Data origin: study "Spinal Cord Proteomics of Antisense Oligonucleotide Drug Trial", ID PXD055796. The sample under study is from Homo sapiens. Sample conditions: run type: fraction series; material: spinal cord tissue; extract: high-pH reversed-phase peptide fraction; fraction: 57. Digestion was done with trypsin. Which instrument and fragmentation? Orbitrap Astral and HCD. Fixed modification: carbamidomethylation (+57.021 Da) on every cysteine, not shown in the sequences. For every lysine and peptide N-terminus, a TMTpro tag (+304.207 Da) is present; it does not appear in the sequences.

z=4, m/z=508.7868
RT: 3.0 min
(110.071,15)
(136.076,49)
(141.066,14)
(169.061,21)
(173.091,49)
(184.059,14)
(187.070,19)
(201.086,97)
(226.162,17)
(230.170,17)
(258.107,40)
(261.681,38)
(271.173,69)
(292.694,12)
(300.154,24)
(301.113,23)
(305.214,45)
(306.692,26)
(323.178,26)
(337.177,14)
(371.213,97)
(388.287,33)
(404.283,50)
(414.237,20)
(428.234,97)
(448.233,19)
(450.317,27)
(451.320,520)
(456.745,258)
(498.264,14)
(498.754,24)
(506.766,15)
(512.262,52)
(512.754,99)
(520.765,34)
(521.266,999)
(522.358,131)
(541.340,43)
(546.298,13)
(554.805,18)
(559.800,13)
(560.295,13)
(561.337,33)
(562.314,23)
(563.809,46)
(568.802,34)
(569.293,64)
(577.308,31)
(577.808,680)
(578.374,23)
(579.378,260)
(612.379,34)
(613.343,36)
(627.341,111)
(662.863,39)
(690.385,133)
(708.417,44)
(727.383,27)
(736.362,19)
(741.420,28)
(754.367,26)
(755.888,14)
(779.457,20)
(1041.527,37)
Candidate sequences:
1) VHAENGELVAEGAK	99%
PTMs: only the fixed ones | Calculated mass: 2031.1246 Da | Protein match: Dihydropyrimidinase-related protein 5 (DPYSL5, Q9BPU6) | Taxon: Homo sapiens | Measured neutral mass: 2031.118 Da
Fragment matches: 110.07 [imm(H)]; 169.06 [int(GE-H2O)]; 173.09 [int(AE-CO)]; 187.07 [int(GE)]; 201.09 [int(AE)]; 226.16 [y1^2]; 258.11 [int(AEG)]; 261.68 [y2^2]; 271.17 [b2^2]; 300.15 [int(GEL)]; 301.11 [int(ENG)]; 305.21 [whole tag]; 306.69 [b3^2]; 371.21 [b4^2]; 404.28 [b1]; 428.23 [b5^2]; 448.23 [b6-NH3^2]; 451.32 [y1]; 456.75 [b6^2]; 512.26 [b7-H2O^2]; 512.75 [b7-NH3^2]; 521.27 [b7^2]; 522.36 [y2]; 541.34 [b2]; 568.80 [b8-H2O^2]; 569.29 [b8-NH3^2]; 577.81 [b8^2]; 579.38 [y3]; 612.38 [b3]; 627.34 [b9^2]; 662.86 [b10^2]; 708.42 [y4]; 727.38 [b11^2]; 741.42 [b4]; 755.89 [b12^2]; 779.46 [y5]; 1041.53 [b7]